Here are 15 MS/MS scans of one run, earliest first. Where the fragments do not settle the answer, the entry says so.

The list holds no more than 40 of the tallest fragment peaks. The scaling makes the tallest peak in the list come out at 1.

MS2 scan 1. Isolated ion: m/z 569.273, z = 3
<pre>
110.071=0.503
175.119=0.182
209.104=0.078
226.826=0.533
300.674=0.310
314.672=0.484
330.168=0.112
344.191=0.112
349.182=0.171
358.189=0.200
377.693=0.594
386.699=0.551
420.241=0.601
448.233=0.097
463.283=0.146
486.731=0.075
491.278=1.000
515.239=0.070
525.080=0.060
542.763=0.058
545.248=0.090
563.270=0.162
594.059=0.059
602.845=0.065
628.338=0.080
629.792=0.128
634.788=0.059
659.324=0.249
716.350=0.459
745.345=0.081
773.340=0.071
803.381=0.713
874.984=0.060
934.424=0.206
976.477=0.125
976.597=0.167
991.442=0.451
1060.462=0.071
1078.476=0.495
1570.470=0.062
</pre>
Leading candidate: [+304.2071]-DAHSGMSGPNAAMR
Probability correct: 99%
Not ruled out: nothing close
Calculated monoisotopic mass: 1704.7997 Da | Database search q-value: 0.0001
Fragment ions: 110.071 (immonium H) | 175.119 (y1) | 209.104 (internal-AH) | 314.672 (b3++) | 330.168 (y6++) | 349.182 (b4-H2O++) | 358.189 (b4++) | 377.693 (b5-H2O++) | 386.699 (b5++) | 420.241 (b1) | 448.233 (y4) | 463.283 (a2) | 486.731 (b7-H2O++) | 491.278 (b2) | 515.239 (b8-H2O++) | 545.248 (y5-NH3) | 563.270 (precursor-H2O+++) | 628.338 (b3) | 629.792 (b10++) | 634.788 (y13-H2O++) | 659.324 (y6) | 716.350 (y7) | 803.381 (y8) | 934.424 (y9) | 991.442 (y10) | 1060.462 (y11-H2O) | 1078.476 (y11)

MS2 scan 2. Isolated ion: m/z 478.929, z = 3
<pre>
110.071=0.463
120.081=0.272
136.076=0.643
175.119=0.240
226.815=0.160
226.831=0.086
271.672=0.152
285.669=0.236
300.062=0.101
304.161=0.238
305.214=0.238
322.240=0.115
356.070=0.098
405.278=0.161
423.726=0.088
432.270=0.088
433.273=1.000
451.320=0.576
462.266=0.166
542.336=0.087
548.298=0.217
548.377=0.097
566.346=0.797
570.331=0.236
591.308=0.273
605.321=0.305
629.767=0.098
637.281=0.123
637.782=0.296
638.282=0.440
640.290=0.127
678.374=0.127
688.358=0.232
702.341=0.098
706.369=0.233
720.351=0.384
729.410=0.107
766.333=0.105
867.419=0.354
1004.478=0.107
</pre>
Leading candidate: [+304.2071]-QDGTYDK[+304.2071]
Probability correct: 99%
Not ruled out: nothing close
Calculated monoisotopic mass: 1433.7648 Da | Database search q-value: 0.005
Fragment ions: 136.076 (immonium Y) | 305.214 (intact tag) | 405.278 (a1) | 433.273 (b1) | 451.320 (y1) | 548.298 (b2) | 566.346 (y2) | 605.321 (b3) | 678.374 (a4) | 688.358 (b4-H2O) | 706.369 (b4) | 729.410 (y3)
Likely interfering peptide: [+304.2071]-QHFEESSLR (3+, m/z 479.59): 175.119 (y1) | 462.266 (y4) | 570.331 (b2) | 591.308 (y5) | 720.351 (y6) | 867.419 (y7) | 1004.478 (y8)

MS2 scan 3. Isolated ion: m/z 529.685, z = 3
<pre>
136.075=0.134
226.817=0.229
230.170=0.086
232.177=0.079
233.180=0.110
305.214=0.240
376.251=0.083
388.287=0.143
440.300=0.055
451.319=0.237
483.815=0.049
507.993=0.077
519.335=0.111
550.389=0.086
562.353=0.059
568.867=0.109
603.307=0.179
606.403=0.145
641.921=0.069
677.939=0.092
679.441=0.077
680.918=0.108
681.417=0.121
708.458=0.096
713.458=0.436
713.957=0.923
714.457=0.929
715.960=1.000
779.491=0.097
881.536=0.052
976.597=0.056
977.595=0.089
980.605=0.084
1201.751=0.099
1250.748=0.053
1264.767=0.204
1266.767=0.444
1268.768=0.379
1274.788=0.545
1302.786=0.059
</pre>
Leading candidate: [+304.2071]-AK[+304.2071]ASAVK[+304.2071]
Probability correct: 90%
Not ruled out: nothing close
Calculated monoisotopic mass: 1586.0337 Da | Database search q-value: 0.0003
Fragment ions: 305.214 (intact tag) | 376.251 (b1) | 440.300 (b3++) | 451.319 (y1) | 483.815 (b4++) | 519.335 (b5++) | 550.389 (y2) | 568.867 (b6++) | 606.403 (y6++) | 708.458 (y4) | 779.491 (y5)

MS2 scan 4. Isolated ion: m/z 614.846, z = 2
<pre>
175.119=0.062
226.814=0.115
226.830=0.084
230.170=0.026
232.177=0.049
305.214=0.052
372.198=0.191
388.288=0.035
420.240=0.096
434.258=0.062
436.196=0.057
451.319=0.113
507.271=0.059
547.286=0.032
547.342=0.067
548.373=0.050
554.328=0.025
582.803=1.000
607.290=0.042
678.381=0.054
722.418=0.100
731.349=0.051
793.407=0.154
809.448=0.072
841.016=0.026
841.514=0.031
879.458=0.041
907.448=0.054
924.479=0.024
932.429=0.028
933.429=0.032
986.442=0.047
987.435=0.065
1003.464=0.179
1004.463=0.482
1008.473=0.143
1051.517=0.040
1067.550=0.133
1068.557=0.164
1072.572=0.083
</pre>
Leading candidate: [+304.2071]-DSSFLSLR
Probability correct: 90%
Not ruled out: nothing close
Calculated monoisotopic mass: 1227.6784 Da | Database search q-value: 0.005
Fragment ions: 175.119 (y1) | 305.214 (intact tag) | 420.240 (b1) | 507.271 (b2) | 722.418 (y6) | 809.448 (y7)
Likely interfering peptide: [+304.2071]-ELMDNM[+15.9949]R (2+, m/z 614.80): 436.196 (y3) | 547.342 (b2) | 678.381 (b3) | 793.407 (b4) | 907.448 (b5)

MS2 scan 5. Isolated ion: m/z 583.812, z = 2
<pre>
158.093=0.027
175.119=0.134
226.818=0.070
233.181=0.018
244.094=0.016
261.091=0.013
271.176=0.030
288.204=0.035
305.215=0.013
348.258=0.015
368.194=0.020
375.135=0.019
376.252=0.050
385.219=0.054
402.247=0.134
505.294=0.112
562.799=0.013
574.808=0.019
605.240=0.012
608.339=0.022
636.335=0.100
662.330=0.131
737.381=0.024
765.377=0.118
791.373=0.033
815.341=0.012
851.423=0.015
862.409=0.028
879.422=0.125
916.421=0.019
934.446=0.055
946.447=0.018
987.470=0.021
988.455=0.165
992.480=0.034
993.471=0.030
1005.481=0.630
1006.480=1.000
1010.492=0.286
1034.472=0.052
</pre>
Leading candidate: [+304.2071]-AEMENLR
Probability correct: 99%
Not ruled out: nothing close
Calculated monoisotopic mass: 1165.6086 Da | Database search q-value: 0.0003
Fragment ions: 158.093 (y1-NH3) | 175.119 (y1) | 271.176 (y2-NH3) | 288.204 (y2) | 305.215 (intact tag) | 348.258 (a1) | 375.135 (internal-MEN) | 376.252 (b1) | 385.219 (y3-NH3) | 402.247 (y3) | 505.294 (b2) | 574.808 (precursor-H2O++) | 608.339 (a3) | 636.335 (b3) | 662.330 (y5) | 737.381 (a4) | 765.377 (b4) | 791.373 (y6) | 851.423 (a5) | 879.422 (b5)

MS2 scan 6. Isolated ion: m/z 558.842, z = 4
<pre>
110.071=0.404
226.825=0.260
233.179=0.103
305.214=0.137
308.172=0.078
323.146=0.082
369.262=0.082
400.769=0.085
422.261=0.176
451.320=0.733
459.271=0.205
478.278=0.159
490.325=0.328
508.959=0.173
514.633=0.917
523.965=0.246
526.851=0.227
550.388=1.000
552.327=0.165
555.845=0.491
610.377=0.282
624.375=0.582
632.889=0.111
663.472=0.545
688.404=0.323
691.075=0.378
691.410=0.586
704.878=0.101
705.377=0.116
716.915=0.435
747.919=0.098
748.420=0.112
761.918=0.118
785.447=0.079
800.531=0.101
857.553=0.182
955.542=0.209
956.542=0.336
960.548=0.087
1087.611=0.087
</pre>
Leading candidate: [+304.2071]-K[+304.2071]LEMHQGHLVK[+304.2071]
Probability correct: 99%
Not ruled out: nothing close
Calculated monoisotopic mass: 2231.3394 Da | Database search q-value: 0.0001
Fragment ions: 110.071 (immonium H) | 305.214 (intact tag) | 308.172 (internal-GHL) | 323.146 (internal-HQG) | 369.262 (b1++) | 400.769 (y4++) | 451.320 (y1) | 459.271 (b6+++) | 478.278 (b7+++) | 490.325 (b3++) | 523.965 (b8+++) | 550.388 (y2) | 555.845 (b4++) | 624.375 (b5++) | 663.472 (y3) | 688.404 (b6++) | 716.915 (b7++) | 748.420 (y10++) | 785.447 (b8++) | 800.531 (y4) | 857.553 (y5)

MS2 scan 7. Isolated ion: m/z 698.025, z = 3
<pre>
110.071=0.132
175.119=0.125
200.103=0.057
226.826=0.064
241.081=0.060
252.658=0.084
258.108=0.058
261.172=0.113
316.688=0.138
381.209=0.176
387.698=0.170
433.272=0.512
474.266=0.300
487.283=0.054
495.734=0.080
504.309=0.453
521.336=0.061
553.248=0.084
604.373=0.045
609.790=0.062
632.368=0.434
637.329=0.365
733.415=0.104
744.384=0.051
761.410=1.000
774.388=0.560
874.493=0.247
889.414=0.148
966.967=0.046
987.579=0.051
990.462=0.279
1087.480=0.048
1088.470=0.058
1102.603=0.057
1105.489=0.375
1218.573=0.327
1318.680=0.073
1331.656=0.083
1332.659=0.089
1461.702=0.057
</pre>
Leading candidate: [+304.2071]-QAQEILDTDHYGLER
Probability correct: 99%
Not ruled out: nothing close
Calculated monoisotopic mass: 2091.0557 Da | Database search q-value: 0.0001
Fragment ions: 110.071 (immonium H) | 175.119 (y1) | 200.103 (internal-AQ) | 258.108 (internal-QE) | 387.698 (y6++) | 433.272 (b1) | 474.266 (y4) | 487.283 (b2-NH3) | 495.734 (y8++) | 504.309 (b2) | 553.248 (y9++) | 604.373 (a3) | 609.790 (y10++) | 632.368 (b3) | 637.329 (y5) | 733.415 (a4) | 744.384 (b4-NH3) | 761.410 (b4) | 774.388 (y6) | 874.493 (b5) | 889.414 (y7) | 987.579 (b6) | 990.462 (y8) | 1087.480 (y9-H2O) | 1088.470 (y9-NH3) | 1102.603 (b7) | 1105.489 (y9) | 1218.573 (y10) | 1318.680 (b9) | 1331.656 (y11) | 1332.659 (y11 M+1)

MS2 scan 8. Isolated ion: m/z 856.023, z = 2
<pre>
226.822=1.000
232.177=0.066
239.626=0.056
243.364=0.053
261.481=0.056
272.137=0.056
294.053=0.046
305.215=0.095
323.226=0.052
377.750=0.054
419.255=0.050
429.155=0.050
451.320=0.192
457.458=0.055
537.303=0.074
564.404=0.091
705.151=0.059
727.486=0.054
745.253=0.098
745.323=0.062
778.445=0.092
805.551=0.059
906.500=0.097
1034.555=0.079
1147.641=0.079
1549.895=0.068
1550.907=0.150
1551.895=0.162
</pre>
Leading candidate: [+304.2071]-MTLQQQIIK[+304.2071]
Probability correct: 99%
Not ruled out: nothing close
Calculated monoisotopic mass: 1710.0359 Da | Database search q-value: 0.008
Fragment ions: 305.215 (intact tag) | 451.320 (y1) | 537.303 (b2) | 564.404 (y2) | 778.445 (b4) | 805.551 (y4) | 906.500 (b5) | 1034.555 (b6) | 1147.641 (b7)

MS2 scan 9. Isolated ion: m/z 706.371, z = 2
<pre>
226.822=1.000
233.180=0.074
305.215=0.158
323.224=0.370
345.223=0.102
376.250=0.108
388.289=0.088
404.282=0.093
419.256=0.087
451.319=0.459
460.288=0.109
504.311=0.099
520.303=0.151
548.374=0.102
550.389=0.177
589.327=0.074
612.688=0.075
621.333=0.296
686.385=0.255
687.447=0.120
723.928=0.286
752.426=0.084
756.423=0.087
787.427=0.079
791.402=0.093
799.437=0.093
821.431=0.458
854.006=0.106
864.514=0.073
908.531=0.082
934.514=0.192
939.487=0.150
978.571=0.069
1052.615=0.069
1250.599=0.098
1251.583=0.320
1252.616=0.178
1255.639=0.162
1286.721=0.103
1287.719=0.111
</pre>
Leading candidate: [+304.2071]-EEIDAFLDR
Probability correct: 60%
Not ruled out: other (confidence 40%)
Fragment ions: 305.215 (intact tag) | 621.333 (y5) | 791.402 (b4)

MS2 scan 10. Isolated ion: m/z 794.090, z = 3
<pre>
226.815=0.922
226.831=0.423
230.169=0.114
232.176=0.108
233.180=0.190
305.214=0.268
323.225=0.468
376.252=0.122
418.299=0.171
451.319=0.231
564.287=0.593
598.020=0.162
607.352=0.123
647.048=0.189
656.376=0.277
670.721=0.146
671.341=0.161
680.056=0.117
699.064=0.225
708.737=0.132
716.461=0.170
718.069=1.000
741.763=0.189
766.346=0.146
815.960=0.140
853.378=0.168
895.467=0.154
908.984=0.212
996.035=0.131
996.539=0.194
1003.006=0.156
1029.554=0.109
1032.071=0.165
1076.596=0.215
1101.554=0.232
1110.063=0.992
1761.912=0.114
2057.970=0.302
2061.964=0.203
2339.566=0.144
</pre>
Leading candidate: [+304.2071]-AGWFELSK[+304.2071]SSDNQFR
Probability correct: 90%
Not ruled out: nothing close
Calculated monoisotopic mass: 2379.2468 Da | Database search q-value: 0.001
Fragment ions: 305.214 (intact tag) | 376.252 (b1) | 564.287 (y4) | 766.346 (y6) | 853.378 (y7) | 895.467 (b5) | 908.984 (b11++) | 1003.006 (y14++) | 1761.912 (y12)

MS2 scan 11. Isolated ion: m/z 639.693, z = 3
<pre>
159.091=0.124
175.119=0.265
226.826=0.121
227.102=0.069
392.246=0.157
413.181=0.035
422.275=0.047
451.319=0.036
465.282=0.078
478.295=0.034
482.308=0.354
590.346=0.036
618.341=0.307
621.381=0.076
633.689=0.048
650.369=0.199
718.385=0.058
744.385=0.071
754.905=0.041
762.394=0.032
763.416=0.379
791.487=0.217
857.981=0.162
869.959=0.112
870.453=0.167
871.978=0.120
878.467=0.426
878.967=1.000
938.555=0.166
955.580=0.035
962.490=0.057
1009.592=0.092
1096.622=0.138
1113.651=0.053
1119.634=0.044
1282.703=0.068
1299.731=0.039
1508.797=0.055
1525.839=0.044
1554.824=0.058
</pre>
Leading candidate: [+304.2071]-SPEWSAFGIRPPLR
Probability correct: 90%
Not ruled out: nothing close
Calculated monoisotopic mass: 1916.0593 Da | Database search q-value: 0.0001
Fragment ions: 159.091 (immonium W) | 175.119 (y1) | 227.102 (internal-PE) | 392.246 (b1) | 413.181 (internal-PEW) | 465.282 (y4-NH3) | 478.295 (y8++) | 482.308 (y4) | 590.346 (a3) | 618.341 (b3) | 621.381 (y5-NH3) | 633.689 (precursor-H2O+++) | 650.369 (y11++) | 718.385 (b10++) | 754.905 (y13-NH3++) | 763.416 (y13++) | 791.487 (y7-NH3) | 871.978 (b13++) | 938.555 (y8-NH3) | 955.580 (y8) | 962.490 (b6) | 1009.592 (y9-NH3) | 1096.622 (y10-NH3) | 1113.651 (y10) | 1282.703 (y11-NH3) | 1299.731 (y11) | 1508.797 (y13-NH3)

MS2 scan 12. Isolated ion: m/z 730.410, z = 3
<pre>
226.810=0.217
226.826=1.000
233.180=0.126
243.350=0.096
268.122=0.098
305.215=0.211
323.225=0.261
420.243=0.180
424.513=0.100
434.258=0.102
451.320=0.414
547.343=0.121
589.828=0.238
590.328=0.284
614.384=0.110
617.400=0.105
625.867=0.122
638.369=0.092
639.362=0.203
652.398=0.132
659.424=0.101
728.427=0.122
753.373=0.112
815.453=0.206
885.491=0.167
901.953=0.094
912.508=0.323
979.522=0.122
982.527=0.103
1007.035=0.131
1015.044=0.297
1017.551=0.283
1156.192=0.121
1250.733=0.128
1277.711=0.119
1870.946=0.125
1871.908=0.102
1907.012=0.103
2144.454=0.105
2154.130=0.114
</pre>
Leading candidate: [+304.2071]-DFRDLLNVPSNYK[+304.2071]
Probability correct: 99%
Not ruled out: nothing close
Calculated monoisotopic mass: 2188.2137 Da | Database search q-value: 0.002
Fragment ions: 305.215 (intact tag) | 420.243 (b1) | 451.320 (y1) | 589.828 (b7++) | 590.328 (b7++ M+1) | 614.384 (y2) | 639.362 (b8++) | 728.427 (y3) | 815.453 (y4) | 885.491 (y12++) | 912.508 (y5) | 1277.711 (b8)

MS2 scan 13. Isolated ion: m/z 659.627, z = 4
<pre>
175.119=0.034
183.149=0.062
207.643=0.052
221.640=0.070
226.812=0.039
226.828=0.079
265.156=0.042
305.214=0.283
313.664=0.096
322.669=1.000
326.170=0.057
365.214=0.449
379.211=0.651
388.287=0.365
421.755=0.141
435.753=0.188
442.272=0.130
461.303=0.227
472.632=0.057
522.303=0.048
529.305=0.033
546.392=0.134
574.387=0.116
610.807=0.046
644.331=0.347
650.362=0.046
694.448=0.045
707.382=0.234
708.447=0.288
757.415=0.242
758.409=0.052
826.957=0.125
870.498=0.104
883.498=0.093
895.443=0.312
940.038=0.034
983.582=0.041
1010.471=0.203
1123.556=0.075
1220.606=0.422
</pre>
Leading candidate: [+304.2071]-HSDIILK[+304.2071]PLDGMGGASIFR
Probability correct: 99%
Not ruled out: nothing close
Calculated monoisotopic mass: 2634.4813 Da | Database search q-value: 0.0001
Fragment ions: 175.119 (y1) | 221.640 (b1++) | 265.156 (b2++) | 305.214 (intact tag) | 313.664 (b3-H2O++) | 322.669 (b3++) | 326.170 (internal-PLD) | 379.211 (b4++) | 435.753 (b5++) | 442.272 (b1) | 472.632 (b7+++) | 522.303 (y4) | 529.305 (b2) | 546.392 (internal-LK[+304.2071]) | 610.807 (y12++) | 644.331 (b3) | 650.362 (y6) | 707.382 (y7) | 708.447 (b7++) | 757.415 (b4) | 826.957 (y13++) | 870.498 (b5) | 883.498 (y14++) | 895.443 (y9) | 940.038 (y15++) | 983.582 (b6) | 1010.471 (y10) | 1123.556 (y11) | 1220.606 (y12)

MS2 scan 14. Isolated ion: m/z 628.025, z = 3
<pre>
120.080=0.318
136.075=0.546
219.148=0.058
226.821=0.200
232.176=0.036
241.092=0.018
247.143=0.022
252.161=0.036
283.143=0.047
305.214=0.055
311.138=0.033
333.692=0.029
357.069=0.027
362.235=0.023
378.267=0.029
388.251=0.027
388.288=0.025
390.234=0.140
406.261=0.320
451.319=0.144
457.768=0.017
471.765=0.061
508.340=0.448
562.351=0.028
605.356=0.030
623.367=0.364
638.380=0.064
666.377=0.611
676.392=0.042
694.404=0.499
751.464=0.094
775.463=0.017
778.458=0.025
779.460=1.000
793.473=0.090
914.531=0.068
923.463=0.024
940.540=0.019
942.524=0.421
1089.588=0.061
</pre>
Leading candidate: [+304.2071]-TPYLYFVADGK[+304.2071]
Probability correct: 99%
Not ruled out: nothing close
Calculated monoisotopic mass: 1881.0533 Da | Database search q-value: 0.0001
Fragment ions: 120.080 (immonium F) | 136.075 (immonium Y) | 219.148 (internal-FV-CO) | 247.143 (internal-FV) | 283.143 (internal-YF-CO) | 305.214 (intact tag) | 311.138 (internal-YF) | 378.267 (a1) | 406.261 (b1) | 451.319 (y1) | 508.340 (y2) | 605.356 (y3-H2O) | 623.367 (y3) | 638.380 (a3) | 666.377 (b3) | 676.392 (y4-H2O) | 694.404 (y4) | 751.464 (a4) | 775.463 (y5-H2O) | 779.460 (b4) | 793.473 (y5) | 914.531 (a5) | 940.540 (y6) | 942.524 (b5) | 1089.588 (b6)

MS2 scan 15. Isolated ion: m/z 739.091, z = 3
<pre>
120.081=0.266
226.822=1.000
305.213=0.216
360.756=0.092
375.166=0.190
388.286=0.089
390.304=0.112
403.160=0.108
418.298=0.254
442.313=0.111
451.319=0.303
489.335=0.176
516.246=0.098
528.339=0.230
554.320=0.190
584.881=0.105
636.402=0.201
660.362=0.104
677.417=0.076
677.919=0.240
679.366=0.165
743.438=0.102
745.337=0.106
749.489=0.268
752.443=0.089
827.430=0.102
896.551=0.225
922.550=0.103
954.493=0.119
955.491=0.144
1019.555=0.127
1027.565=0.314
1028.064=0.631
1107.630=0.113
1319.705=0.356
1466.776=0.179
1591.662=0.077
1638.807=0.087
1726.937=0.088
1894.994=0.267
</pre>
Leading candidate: [+304.2071]-LAFLFPDEEERLK[+304.2071]
Probability correct: 99%
Not ruled out: nothing close
Calculated monoisotopic mass: 2214.2546 Da | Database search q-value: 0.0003
Fragment ions: 120.081 (immonium F) | 305.213 (intact tag) | 360.756 (y3++) | 390.304 (a1) | 418.298 (b1) | 451.319 (y1) | 489.335 (b2) | 554.320 (y6++) | 636.402 (b3) | 660.362 (y8++) | 749.489 (b4) | 896.551 (b5) | 1107.630 (y6) | 1319.705 (y8) | 1466.776 (y9) | 1726.937 (y11)

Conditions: The sample was digested using trypsin. The mass spectrometer used for acquisition was Orbitrap Fusion Lumos.